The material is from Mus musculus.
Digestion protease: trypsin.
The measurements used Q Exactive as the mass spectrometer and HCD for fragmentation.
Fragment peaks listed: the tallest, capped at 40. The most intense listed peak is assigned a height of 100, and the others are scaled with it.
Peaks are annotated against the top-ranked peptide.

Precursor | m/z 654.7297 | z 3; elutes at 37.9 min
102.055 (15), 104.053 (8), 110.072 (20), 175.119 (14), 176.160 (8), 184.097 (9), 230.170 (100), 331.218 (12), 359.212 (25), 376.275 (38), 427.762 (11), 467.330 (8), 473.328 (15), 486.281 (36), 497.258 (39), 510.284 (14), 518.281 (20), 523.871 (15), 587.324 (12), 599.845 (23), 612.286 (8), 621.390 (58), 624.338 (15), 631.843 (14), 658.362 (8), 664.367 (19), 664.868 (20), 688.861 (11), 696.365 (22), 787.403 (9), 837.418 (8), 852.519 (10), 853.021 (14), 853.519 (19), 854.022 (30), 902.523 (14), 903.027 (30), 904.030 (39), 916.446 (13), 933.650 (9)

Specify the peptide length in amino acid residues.
Peptide length = 10 residues.

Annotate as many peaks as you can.
102.055 (imm. E) | 230.170 (intact tag) | 331.218 (a1) | 359.212 (b1) | 376.275 (y1) | 467.330 (y4(2+)) | 523.871 (y5(2+)) | 587.324 (b2) | 658.362 (b3) | 787.403 (b4) | 916.446 (b5) | 933.650 (y4)

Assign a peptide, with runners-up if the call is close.
[TMT6plex]-EK[Succinyl]AEELSLK[TMT6plex]K[TMT6plex] - 0.90

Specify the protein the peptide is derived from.
Myomesin-1 (Myom1, Q62234), residues 228 to 237.

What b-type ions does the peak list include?
b1, b2, b3, b4 and b5.

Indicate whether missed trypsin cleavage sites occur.
1 missed: after K9.